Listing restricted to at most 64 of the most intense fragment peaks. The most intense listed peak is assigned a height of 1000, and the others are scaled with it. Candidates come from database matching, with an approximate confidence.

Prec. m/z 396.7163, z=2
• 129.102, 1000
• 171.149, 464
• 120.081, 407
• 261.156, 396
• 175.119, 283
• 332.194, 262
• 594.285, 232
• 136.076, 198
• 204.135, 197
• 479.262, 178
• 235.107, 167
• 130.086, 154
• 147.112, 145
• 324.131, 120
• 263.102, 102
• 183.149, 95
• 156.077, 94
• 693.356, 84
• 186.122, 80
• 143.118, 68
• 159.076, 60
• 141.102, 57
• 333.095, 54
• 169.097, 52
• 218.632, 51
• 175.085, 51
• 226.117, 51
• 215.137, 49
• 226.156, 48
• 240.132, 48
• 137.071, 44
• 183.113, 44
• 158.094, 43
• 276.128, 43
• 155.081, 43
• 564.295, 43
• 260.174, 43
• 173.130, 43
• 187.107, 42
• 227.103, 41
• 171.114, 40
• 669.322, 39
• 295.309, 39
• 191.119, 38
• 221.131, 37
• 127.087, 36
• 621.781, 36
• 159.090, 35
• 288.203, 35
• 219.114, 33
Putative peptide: VVDFAGGK (0.99)
Mods: none
Theoretical neutral mass: 791.4178 Da
Share of listed intensity explained: 67%
Bonds covered: 7 of 7
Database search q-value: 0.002
Observed mass: 791.418 Da
Residues whose order the peaks leave open: none
Peak labels:
y_1+ 147.112
y_2+ 204.135
y_3+ 261.156
y_4+ 332.194
y_5+ 479.262
y_5++ 240.132
y_6+ 594.285
y_7+ 693.356
y_1-H2O+ 129.102
y_1-NH3+ 130.086
y_2-H2O+ 186.122
y_2-NH3+ 187.107
a_2+ 171.149
int. FA-CO 191.119
int. FA 219.114
int. DF-CO 235.107
int. DF 263.102
immonium F 120.081

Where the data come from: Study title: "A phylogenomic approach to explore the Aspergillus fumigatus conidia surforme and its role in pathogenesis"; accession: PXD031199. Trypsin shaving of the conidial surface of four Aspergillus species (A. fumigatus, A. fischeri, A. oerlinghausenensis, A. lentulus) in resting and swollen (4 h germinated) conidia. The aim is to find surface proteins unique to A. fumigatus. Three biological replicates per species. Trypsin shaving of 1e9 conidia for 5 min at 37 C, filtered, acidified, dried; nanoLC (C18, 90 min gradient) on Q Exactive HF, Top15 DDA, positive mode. Experimental condition: material: conidial surface peptides (trypsin shaving); medium: potato dextrose agar. Digestion protease: trypsin. The instrument in this experiment was Q Exactive HF.